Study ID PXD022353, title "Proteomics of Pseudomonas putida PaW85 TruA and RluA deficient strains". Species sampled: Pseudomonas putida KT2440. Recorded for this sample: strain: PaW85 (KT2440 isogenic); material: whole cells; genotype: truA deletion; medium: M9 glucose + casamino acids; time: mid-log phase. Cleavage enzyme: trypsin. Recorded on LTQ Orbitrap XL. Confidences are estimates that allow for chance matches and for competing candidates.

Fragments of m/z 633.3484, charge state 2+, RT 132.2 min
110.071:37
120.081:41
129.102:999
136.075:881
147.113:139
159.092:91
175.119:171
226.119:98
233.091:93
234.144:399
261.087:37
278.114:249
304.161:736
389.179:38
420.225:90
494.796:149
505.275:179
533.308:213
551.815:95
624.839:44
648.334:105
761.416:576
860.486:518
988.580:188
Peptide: YNKVIDLWSK
Reliability: almost certain
Mods: none; Formula: C60H92N14O16; Theoretical neutral mass: 1264.6816 Da; Bonds covered: 9 of 9; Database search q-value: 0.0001; Protein: DNA-directed RNA polymerase subunit beta' (rpoC, Q88QP1); Residues: 679-688; Neutral mass: 1264.682 Da
Fragment ions:
m/z 129.102: y1-H2O
m/z 136.075: imm(Y)
m/z 147.113: y1
m/z 159.092: imm(W)
m/z 234.144: y2
m/z 261.087: b2-NH3
m/z 278.114: b2
m/z 389.179: b3-NH3
m/z 420.225: y3
m/z 494.796: y8 2+
m/z 505.275: b4
m/z 533.308: y4
m/z 551.815: y9 2+
m/z 624.839: parent-NH3 2+
m/z 648.334: y5
m/z 761.416: y6
m/z 860.486: y7
m/z 988.580: y8